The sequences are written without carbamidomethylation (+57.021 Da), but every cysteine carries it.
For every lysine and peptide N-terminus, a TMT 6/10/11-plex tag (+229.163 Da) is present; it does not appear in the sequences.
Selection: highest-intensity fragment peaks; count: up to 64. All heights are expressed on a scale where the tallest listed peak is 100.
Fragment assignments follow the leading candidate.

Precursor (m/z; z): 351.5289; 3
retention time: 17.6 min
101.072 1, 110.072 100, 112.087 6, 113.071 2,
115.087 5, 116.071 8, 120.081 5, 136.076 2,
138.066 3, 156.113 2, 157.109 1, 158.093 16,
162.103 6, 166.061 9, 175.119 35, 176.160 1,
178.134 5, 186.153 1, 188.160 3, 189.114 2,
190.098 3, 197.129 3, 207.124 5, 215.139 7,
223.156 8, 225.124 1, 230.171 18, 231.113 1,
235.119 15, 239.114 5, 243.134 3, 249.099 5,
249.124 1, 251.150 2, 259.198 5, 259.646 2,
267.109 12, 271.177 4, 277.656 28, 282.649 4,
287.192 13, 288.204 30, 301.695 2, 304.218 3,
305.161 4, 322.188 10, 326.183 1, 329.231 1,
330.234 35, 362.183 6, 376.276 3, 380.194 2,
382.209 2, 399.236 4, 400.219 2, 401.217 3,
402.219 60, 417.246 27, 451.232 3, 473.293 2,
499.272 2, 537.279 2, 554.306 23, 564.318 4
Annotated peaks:
y1: 175.119
y2: 288.204
y3: 417.246
y4: 554.306
y4++: 277.656
y5++: 326.183
b1: 287.192
b2: 402.219
b3: 499.272
y1-H2O: 157.109
y1-NH3: 158.093
y2-NH3: 271.177
y3-H2O: 399.236
y3-NH3: 400.219
y4-NH3: 537.279
a1: 259.198
PH-CO internal: 207.124
EL-CO internal: 215.139
EL-H2O internal: 225.124
PH internal: 235.119
HE-CO internal: 239.114
EL internal: 243.134
HE-H2O internal: 249.099
HE internal: 267.109
HEL-H2O internal: 362.183
HEL internal: 380.194
immonium H: 110.072
immonium R-NH3: 112.087
cleaved tag: 230.171
Leading candidate: GDPHELR (0.99)
Modifications: only the fixed ones; Chemical formula: C42[13C]4H74N13[15N]O14; Bond coverage: 6 of 6; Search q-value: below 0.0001; Species: Mus musculus; Measured neutral mass: 1051.565 Da

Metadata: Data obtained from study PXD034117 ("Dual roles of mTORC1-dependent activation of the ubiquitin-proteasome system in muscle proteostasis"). Sample from Mus musculus. Recorded for this sample: material: skeletal muscle. The protein sample was treated with trypsin for digestion. Source instrument: Q Exactive HF.